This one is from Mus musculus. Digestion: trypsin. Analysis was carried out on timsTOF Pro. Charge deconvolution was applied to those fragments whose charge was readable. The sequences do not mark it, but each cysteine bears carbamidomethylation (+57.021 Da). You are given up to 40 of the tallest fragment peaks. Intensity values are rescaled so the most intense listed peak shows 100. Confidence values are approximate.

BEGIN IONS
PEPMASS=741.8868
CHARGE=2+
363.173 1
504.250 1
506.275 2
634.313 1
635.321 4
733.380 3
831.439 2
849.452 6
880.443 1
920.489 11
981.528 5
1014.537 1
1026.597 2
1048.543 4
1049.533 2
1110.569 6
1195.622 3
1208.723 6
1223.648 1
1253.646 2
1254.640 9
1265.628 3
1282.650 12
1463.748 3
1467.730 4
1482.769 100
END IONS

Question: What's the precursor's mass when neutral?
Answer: The expression (m/z − 1.00728) × 2 evaluates to 1481.759 Da.

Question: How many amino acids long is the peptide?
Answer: The peptide is 12 residues long.

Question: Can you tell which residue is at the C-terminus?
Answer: Residue: arginine (R).

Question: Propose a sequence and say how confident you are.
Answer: TVSFQAK[hydroxyisobutyryl]ESMIR
Match confidence: fairly high
Lower-ranked matches: none close

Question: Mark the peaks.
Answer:
mz,ion
506.275,y4
634.313,b6
635.321,y5
733.380,precursor-NH3²⁺
831.439,b7-NH3
849.452,y6
920.489,y7
1048.543,y8
1195.622,y9
1265.628,y10-NH3
1282.650,y10
1482.769,precursor

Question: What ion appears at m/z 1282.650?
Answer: m/z 1282.650 = y10; the last 10 residues (SFQAKESMIR), charge 1+.

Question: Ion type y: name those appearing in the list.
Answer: y4, y5, y6, y7, y8, y9 and y10.